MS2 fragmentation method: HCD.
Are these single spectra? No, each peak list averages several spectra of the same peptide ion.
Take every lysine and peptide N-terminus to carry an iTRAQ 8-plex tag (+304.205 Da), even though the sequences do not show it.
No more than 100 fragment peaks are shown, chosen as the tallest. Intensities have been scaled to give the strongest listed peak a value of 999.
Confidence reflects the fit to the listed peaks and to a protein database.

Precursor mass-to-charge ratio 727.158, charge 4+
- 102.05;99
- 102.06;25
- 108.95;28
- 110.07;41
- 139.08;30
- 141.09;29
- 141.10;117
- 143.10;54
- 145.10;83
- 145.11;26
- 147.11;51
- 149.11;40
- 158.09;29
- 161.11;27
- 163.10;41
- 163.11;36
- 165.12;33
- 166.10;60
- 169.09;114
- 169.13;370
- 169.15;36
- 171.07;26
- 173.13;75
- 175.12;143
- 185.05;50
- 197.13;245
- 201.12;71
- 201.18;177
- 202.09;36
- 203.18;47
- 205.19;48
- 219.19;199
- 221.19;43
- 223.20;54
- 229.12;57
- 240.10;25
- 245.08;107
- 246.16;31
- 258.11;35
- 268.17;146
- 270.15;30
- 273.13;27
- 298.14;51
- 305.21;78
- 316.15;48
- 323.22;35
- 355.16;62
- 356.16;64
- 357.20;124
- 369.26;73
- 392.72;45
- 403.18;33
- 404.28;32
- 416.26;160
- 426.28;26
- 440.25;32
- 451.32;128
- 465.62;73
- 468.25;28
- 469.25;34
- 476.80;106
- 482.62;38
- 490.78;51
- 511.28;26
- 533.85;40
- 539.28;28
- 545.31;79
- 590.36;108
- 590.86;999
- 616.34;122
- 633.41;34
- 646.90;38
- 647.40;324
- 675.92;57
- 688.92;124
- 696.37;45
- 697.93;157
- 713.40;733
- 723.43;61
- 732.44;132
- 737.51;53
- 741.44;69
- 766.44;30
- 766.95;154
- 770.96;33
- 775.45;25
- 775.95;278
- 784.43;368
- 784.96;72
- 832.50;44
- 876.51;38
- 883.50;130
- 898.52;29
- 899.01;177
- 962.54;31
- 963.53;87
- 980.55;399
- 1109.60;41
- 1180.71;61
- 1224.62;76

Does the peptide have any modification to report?
Negative.

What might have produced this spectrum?
KGGTIDITSSIDEPVAPAEGIAR - 0.99

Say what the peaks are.
590.86 b6++, 713.40 y7+, 980.55 y10+, 169.13 int. PV-CO, 784.43 y8+, 647.40 b7++, 775.95 b10-H2O++, 197.13 int. PV, 899.01 b12++, 416.26 y4+, 697.93 b8++, 268.17 int. PVA, 175.12 y1+, 732.44 b9-H2O++, 883.50 y9+, 357.20 y7++, 688.92 b8-H2O++, 616.34 y6+, 141.10 int. AP-CO, 169.09 int. AP, 245.08 int. DE, 476.80 b4++, 102.05 imm(E), 963.53 b13++, 545.31 y5+, 305.21 cleaved tag, 1224.62 y12+, 173.13 int. SI-CO, 369.26 b1++, 784.96 b10++, 201.12 int. SI, 741.44 b9++, 355.16 int. PAEG, 1180.71 b6+, 229.12 int. ID, 737.51 b1+, 490.78 y10++, 298.14 int. PAE, 316.15 int. SID, 392.72 y8++, 696.37 y7-NH3+, 832.50 b11-H2O++, 1109.60 y11+, 258.11 int. AEG, 403.18 int. SSID, 246.16 y2+, 962.54 y10-H2O+, 158.09 y1-NH3+, 468.25 int. PAEGI, 539.28 int. PAEGIA, 426.28 b3++, 240.10 int. AEG-H2O

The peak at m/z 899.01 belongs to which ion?
The ion b12++ accounts for m/z 899.01: the first 12 residues (KGGTIDITSSID), charge 2+.

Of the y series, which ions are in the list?
y1, y2, y4, y5, y6, y7, y8, y9, y10, y11 and y12.

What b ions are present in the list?
b1, b3, b4, b6, b7, b8, b9, b10, b12 and b13.